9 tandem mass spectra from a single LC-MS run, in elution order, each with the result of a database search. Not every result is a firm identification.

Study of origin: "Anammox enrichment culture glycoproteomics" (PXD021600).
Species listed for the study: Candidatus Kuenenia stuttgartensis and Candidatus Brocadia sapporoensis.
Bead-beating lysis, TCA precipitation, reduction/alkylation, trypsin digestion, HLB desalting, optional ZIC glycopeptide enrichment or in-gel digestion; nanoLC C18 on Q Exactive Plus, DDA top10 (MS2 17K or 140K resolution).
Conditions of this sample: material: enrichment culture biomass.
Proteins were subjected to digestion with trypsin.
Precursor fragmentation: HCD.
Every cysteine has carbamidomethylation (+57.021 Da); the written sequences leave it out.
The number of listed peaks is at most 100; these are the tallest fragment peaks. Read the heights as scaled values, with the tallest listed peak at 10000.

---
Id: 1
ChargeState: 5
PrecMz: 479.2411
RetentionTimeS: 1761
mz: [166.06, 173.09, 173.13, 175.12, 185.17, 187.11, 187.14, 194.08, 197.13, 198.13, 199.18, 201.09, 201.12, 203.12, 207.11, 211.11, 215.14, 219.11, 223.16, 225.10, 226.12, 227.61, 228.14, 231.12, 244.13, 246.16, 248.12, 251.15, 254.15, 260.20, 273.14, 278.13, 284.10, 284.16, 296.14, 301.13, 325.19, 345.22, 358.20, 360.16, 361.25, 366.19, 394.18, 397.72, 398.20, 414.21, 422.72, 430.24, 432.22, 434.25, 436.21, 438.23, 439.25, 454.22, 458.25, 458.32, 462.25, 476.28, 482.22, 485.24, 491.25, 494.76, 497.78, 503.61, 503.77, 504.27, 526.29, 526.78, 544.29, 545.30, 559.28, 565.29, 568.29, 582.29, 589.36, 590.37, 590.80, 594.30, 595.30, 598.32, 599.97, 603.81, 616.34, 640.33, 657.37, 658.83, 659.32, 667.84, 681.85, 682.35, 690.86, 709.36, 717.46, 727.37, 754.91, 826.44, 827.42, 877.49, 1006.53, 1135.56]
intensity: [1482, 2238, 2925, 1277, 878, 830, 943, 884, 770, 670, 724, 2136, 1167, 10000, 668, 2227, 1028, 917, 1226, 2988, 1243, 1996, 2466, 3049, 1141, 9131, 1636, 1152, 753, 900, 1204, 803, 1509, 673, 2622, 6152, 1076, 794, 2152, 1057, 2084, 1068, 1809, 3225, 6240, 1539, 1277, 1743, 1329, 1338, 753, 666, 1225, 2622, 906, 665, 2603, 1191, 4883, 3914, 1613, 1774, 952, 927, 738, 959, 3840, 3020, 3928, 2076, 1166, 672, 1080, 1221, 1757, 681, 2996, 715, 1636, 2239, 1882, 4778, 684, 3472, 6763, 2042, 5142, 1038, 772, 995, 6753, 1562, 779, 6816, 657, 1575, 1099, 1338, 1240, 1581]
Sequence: HSAWISSDKTVQAHETRPDGR(me)
Match confidence: tentative, 40%
Lower-ranked matches: HSAWISSDKTVQAHETR(me)PDGR [doubtful, 30%]; HSAWISSDKTVQAHETRPD(me)GR [doubtful, 5%]
Marked peaks (first sequence): 225.10 b2 | 246.16 y2 | 278.13 b3-H2O | 296.14 b3 | 358.20 y6^2 | 422.72 y7^2 | 454.22 a4 | 482.22 b4 | 491.25 y8^2 | 503.61 y13^3 | 582.29 y10-NH3^2 | 590.80 y10^2 | 595.30 b5 | 599.97 y16^3 | 640.33 y11^2 | 681.85 y12-H2O^2 | 682.35 y12-NH3^2 | 690.86 y12^2 | 754.91 y13^2

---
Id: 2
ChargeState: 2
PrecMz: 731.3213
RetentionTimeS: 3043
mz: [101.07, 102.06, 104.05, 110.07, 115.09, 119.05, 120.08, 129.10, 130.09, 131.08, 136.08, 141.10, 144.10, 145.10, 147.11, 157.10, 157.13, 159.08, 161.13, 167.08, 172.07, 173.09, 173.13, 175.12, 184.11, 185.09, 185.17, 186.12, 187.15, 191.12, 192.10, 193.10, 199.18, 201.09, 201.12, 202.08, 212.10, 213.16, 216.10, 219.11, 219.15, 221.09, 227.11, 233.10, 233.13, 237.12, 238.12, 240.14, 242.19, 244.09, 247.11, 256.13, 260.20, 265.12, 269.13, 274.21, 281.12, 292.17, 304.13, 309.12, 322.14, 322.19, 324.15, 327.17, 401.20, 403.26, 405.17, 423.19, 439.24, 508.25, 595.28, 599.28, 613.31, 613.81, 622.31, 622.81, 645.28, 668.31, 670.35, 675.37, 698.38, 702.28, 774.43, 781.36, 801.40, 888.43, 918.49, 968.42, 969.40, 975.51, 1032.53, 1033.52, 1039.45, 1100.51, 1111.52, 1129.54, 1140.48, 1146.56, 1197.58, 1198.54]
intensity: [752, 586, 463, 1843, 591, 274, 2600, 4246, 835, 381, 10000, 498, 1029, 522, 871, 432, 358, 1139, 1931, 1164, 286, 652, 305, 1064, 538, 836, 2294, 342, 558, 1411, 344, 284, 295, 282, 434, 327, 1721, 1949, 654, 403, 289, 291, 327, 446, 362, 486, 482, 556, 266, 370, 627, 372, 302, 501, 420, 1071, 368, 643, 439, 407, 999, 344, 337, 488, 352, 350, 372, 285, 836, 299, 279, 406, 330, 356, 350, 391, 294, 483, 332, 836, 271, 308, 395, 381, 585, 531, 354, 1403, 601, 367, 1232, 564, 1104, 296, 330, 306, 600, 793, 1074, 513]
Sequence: not identified

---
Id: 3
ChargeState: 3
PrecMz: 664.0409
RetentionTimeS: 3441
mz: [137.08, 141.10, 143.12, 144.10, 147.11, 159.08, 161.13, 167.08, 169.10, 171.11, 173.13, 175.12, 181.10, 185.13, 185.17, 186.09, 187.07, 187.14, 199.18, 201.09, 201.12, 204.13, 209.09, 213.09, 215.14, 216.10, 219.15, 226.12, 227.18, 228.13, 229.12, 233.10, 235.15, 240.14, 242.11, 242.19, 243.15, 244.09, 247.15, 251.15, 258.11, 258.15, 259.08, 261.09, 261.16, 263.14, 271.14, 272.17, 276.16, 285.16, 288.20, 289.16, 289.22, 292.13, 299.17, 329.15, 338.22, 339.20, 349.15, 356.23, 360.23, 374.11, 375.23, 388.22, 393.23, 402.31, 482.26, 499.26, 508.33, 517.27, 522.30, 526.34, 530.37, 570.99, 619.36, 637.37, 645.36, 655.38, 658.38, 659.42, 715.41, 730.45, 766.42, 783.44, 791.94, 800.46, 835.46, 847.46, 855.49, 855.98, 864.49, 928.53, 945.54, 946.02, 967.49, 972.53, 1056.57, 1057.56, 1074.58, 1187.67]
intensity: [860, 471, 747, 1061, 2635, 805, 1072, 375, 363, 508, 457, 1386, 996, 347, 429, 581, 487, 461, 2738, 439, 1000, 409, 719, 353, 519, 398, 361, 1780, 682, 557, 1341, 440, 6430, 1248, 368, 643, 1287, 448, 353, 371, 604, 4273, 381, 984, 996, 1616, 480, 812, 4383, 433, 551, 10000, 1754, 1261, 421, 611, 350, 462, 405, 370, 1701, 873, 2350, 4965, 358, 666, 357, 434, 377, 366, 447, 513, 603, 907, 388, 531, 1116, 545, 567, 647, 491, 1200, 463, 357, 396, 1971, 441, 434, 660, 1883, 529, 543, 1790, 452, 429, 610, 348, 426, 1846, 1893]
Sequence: VYQGINKLESQAEQLKK(me)
Match confidence: leaning, 75%
Lower-ranked matches: VYQGINKLESQAEQLK(me)K [doubtful, 15%]
Marked peaks (first sequence): 143.12 y1-H2O | 144.10 y1-NH3 | 161.13 y1 | 235.15 a2 | 263.14 b2 | 285.16 GIN internal | 289.22 y2 | 299.17 QGI internal | 329.15 QAE internal | 349.15 YQG internal | 356.23 INK internal | 402.31 y3 | 530.37 y4 | 658.38 y11^2 | 715.41 y12^2 | 730.45 y6 | 791.94 y14-NH3^2 | 800.46 y14^2 | 855.49 y15-H2O^2 | 855.98 y15-NH3^2 | 864.49 y15^2 | 945.54 y8 | 946.02 y16^2 | 1056.57 y9-H2O | 1057.56 y9-NH3 | 1074.58 y9 | 1187.67 y10

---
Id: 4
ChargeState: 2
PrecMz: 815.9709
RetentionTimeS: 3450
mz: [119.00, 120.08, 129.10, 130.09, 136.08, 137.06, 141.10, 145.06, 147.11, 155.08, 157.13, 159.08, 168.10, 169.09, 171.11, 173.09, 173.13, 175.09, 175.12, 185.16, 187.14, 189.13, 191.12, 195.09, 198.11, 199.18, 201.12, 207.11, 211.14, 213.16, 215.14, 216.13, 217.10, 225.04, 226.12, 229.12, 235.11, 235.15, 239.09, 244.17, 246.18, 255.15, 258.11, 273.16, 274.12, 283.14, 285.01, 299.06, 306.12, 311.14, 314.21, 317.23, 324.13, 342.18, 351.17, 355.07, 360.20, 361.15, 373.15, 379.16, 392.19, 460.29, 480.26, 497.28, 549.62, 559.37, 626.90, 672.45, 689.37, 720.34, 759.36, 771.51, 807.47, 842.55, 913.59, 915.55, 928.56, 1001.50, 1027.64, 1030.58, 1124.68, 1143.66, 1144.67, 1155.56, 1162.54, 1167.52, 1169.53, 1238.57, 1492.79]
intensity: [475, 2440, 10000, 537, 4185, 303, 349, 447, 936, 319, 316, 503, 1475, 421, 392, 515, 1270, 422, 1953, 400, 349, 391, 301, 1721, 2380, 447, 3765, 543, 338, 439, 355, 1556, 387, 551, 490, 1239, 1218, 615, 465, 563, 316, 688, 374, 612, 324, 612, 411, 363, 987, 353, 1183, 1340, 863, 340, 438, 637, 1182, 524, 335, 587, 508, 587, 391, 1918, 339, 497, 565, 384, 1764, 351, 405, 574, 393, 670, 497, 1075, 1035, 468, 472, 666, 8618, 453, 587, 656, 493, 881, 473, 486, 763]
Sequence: FSGSKPNAAVLVATVR(me)
Match confidence: tentative, 50%
Marked peaks: 120.08 imm. F | 189.13 y1 | 207.11 a2 | 217.10 b2-H2O | 235.11 b2 | 255.15 GSK-H2O internal | 273.16 GSK internal | 274.12 b3-H2O | 283.14 PNA internal | 351.17 a4 | 361.15 b4-H2O | 379.16 b4 | 460.29 y4 | 480.26 b10^2 | 559.37 y5 | 626.90 y12^2 | 672.45 y6 | 771.51 y7 | 807.47 parent-NH3^2 | 842.55 y8 | 913.59 y9 | 1027.64 y10 | 1124.68 y11

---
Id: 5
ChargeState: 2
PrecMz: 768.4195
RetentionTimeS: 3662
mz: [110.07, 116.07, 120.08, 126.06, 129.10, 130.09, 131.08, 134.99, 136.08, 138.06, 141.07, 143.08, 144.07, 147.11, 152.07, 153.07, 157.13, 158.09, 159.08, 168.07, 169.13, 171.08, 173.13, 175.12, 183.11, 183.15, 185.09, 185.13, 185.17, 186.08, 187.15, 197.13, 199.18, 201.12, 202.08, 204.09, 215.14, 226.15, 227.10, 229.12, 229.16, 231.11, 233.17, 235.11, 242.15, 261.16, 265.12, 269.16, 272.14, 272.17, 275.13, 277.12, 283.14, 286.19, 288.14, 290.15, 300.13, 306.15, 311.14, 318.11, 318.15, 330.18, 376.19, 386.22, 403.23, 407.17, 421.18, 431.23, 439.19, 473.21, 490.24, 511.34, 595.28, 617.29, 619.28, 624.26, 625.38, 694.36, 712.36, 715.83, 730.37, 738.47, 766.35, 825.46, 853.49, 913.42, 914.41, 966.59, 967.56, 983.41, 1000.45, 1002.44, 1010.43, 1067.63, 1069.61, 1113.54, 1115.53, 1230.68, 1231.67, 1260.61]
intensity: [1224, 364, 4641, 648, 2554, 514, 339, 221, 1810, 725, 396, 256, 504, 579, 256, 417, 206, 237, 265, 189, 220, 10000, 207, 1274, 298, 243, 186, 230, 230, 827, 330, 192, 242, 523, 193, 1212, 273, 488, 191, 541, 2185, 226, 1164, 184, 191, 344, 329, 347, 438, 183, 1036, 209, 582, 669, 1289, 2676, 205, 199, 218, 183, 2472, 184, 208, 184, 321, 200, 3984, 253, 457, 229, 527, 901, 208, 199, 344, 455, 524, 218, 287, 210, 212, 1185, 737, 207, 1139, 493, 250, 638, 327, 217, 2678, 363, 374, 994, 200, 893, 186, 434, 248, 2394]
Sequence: GTFYTIDLNPK(me)PR
Match confidence: doubtful, 20%
Lower-ranked matches: GTFYTIDLNPKPR(me) [doubtful, 15%]
Marked peaks (first sequence): 120.08 imm. F | 131.08 a2 | 136.08 imm. Y | 141.07 b2-H2O | 158.09 y1-NH3 | 159.08 b2 | 175.12 y1 | 272.17 y2 | 288.14 b3-H2O | 306.15 b3 | 511.34 y4 | 625.38 y5 | 738.47 y6 | 853.49 y7 | 966.59 y8 | 1067.63 y9 | 1230.68 y10

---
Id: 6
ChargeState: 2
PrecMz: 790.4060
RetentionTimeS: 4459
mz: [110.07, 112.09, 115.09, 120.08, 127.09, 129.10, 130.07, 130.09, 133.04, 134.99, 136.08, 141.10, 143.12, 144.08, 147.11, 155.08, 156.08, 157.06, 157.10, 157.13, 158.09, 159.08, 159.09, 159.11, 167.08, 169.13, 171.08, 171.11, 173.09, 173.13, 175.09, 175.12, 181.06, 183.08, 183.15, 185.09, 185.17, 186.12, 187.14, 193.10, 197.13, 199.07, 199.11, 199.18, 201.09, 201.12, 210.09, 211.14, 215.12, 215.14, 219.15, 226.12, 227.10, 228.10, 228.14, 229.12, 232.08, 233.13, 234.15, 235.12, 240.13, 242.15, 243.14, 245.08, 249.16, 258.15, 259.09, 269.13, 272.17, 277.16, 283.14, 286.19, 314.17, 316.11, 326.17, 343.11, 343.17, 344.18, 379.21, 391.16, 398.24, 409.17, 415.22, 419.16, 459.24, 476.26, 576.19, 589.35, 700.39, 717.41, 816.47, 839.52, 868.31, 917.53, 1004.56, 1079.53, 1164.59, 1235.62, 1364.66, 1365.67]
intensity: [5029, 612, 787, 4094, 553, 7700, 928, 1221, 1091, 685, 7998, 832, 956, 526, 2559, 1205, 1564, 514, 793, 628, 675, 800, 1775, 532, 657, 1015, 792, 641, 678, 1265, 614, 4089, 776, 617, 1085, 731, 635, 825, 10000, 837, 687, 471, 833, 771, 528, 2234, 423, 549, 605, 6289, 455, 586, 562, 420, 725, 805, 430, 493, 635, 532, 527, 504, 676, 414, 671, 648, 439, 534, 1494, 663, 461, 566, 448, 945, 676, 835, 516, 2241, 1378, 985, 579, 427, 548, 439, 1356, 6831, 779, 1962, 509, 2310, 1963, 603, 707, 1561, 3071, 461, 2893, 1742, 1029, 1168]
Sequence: TLEACSTVQLPGFR picked at isotope +1
Match confidence: confident, 99%
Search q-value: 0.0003
Order not fixed by the main ion series: T1-L2, G12-F13
Marked peaks: 112.09 imm. R-NH3 | 120.08 imm. F | 127.09 PG-CO internal | 133.04 imm. C(cam) | 155.08 PG internal | 158.09 y1-NH3 | 173.09 EA-CO internal | 173.13 TV-CO internal | 175.12 y1 | 183.08 EA-H2O internal | 183.15 LP-CO internal | 187.14 a2 | 197.13 b2-H2O | 201.09 EA internal | 201.12 TV internal | 211.14 LP internal | 215.14 b2 | 228.14 VQ internal | 232.08 AC internal | 242.15 QL internal | 243.14 LE internal | 314.17 LEA internal | 326.17 b3-H2O | 344.18 b3 | 379.21 y3 | 415.22 b4 | 459.24 y4-NH3 | 476.26 y4 | 589.35 y5 | 717.41 y6 | 816.47 y7 | 917.53 y8 | 1004.56 y9 | 1164.59 y10 | 1235.62 y11 | 1364.66 y12 | 1365.67 y12 iso1

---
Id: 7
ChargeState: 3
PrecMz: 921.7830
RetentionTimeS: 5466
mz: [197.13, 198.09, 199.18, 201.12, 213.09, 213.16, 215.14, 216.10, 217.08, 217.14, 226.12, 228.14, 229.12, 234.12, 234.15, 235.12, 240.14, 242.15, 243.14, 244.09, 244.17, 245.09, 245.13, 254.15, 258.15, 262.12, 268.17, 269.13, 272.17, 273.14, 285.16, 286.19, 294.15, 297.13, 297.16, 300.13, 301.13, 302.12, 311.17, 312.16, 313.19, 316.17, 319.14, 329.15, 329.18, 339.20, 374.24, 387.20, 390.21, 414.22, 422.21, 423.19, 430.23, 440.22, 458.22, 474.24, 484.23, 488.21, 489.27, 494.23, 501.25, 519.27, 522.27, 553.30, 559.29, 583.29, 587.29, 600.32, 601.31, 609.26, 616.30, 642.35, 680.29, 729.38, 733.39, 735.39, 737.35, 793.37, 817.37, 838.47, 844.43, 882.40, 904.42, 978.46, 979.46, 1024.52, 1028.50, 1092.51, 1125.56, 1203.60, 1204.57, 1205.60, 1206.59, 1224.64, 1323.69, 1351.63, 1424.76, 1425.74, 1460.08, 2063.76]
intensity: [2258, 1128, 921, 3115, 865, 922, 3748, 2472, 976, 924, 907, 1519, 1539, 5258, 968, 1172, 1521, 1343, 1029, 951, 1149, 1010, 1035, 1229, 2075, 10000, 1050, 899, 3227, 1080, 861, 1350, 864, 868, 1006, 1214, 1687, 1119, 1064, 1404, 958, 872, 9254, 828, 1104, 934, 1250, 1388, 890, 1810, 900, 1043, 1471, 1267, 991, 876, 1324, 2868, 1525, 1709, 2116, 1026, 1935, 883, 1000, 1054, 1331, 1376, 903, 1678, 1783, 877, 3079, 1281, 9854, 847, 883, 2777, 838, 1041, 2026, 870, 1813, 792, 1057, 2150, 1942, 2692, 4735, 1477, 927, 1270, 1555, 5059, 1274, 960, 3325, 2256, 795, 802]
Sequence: EISQIATIAANNDSEIGNQIADAM(ox)EK picked at isotope +1
Match confidence: fairly confident, 85%
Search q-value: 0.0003
Order not fixed by the main ion series: E1-I2, S3-Q4, I5-A6, T7-E15, G17-Q19, M24-K26
Marked peaks: 215.14 a2 | 243.14 b2 | 258.15 y2-H2O | 312.16 b3-H2O | 423.19 y3 | 430.23 a4 | 440.22 b4-H2O | 458.22 b4 | 494.23 y4 | 553.30 b5-H2O | 609.26 y5 | 616.30 y6-CH4SO | 642.35 b6 | 680.29 y6 | 729.38 y7-CH4SO | 793.37 y7 | 817.37 y15-NH3^2 | 838.47 b8-H2O | 904.42 y8-NH3 | 1028.50 y10-CH4SO | 1092.51 y10 | 1205.60 y11 | 1206.59 y11 iso1

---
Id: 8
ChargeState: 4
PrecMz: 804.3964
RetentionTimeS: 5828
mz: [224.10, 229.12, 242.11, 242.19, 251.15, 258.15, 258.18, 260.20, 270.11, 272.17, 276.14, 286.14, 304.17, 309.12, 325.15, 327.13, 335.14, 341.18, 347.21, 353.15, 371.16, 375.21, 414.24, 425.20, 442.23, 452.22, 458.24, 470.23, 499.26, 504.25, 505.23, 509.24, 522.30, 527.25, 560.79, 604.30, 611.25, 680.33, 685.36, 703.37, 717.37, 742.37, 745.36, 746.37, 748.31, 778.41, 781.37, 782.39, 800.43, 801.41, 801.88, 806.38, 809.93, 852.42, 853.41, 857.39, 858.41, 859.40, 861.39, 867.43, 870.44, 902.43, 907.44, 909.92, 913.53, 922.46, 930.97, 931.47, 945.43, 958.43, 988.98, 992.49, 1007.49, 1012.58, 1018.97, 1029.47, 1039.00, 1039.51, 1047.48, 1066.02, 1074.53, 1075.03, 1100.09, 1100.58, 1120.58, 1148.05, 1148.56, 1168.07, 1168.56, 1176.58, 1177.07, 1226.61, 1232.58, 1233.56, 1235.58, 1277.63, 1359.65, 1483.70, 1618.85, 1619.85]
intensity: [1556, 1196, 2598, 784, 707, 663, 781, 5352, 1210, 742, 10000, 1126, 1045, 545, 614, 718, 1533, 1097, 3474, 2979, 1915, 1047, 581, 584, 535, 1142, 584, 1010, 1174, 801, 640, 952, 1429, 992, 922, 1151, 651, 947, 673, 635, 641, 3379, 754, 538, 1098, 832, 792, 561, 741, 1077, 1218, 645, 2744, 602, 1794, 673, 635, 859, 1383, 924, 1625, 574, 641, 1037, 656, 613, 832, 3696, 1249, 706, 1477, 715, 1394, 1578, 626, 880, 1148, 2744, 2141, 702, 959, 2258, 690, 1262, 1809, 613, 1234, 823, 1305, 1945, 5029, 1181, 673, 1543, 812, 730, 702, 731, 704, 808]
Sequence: AFGVEGTTVGFATDGAN(deam)NRIDIHQGYFDLK
Match confidence: fairly confident, 95%
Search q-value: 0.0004
Order not fixed by the main ion series: A1-G3, G6-T8, G15-A16, N18-D21, F27-D28, L29-K30
Marked peaks: 229.12 VE internal | 242.19 y2-H2O | 251.15 IH internal | 258.15 TVG internal | 260.20 y2 | 276.14 b3 | 304.17 FGV internal | 347.21 a4 | 375.21 b4 | 499.26 N(deam)NRI internal | 504.25 b5 | 522.30 y4 | 560.79 y9^2 | 685.36 y5 | 742.37 y6 | 745.36 b8-H2O | 782.39 b23^3 | 801.41 y13-NH3^2 | 809.93 y13^2 | 852.42 y7-H2O | 853.41 y7-NH3 | 867.43 y14^2 | 870.44 y7 | 922.46 y16-H2O^2 | 931.47 y16^2 | 988.98 y17^2 | 1007.49 y8 | 1039.00 b21-H2O^2 | 1039.51 y18^2 | 1066.02 y19-H2O^2 | 1075.03 y19^2 | 1120.58 y9 | 1148.56 y20^2 | 1168.07 y21-H2O^2 | 1168.56 y21-NH3^2 | 1177.07 y21^2 | 1226.61 y22^2 | 1618.85 y13 | 1619.85 y13 iso1

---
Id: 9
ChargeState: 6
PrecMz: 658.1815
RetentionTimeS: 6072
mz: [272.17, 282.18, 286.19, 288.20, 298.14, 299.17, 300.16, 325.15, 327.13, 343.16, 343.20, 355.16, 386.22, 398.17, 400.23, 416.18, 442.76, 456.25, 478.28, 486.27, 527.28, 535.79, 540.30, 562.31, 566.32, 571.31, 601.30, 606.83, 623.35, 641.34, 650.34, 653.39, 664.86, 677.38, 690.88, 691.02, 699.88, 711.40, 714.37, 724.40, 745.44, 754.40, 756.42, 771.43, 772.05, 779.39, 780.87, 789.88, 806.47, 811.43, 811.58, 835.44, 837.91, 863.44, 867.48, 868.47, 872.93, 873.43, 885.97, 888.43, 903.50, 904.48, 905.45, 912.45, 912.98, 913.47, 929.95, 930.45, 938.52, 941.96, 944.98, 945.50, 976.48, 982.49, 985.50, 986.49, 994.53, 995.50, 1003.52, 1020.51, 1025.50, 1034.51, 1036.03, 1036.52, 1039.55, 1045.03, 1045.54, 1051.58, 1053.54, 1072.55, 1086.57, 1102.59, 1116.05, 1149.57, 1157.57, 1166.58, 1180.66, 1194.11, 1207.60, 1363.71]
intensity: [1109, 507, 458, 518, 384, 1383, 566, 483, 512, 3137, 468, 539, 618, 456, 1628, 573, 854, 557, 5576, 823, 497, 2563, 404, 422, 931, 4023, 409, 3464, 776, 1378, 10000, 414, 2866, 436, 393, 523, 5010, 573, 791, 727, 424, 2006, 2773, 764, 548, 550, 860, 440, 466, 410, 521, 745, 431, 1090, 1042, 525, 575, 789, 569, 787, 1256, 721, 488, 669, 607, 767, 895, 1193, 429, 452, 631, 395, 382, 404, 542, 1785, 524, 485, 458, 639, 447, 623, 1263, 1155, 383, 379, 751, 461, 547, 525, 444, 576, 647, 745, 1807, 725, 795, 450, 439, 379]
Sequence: NEVINAIGGHHEERPVESVYTVLVSAADAISAGRPGAR picked at isotope +2
Match confidence: fairly confident, 90%
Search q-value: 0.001
Order not fixed by the main ion series: N1-V3, N5-G8, G9-V19, S31-R34, P35-R38
Marked peaks: 299.17 INA internal | 300.16 DAI internal | 325.15 b3-H2O | 343.16 b3 | 343.20 AISA internal | 386.22 y8^2 | 400.23 y4 | 442.76 y9^2 | 456.25 b4 | 478.28 y10^2 | 527.28 y11-NH3^2 | 535.79 y11^2 | 562.31 y12-H2O^2 | 571.31 y12^2 | 606.83 y13^2 | 641.34 y14-H2O^2 | 650.34 y14^2 | 690.88 y15-H2O^2 | 699.88 y15^2 | 756.42 y16^2 | 771.43 y8 | 811.43 b8 | 867.48 y9-NH3 | 938.52 y10-NH3 | 976.48 b18-NH3^2 | 1034.51 b19^2 | 1053.54 y11-NH3 | 1086.57 y22-H2O^2 | 1116.05 b20^2 | 1157.57 b21-H2O^2 | 1166.58 b21^2 | 1207.60 b22-NH3^2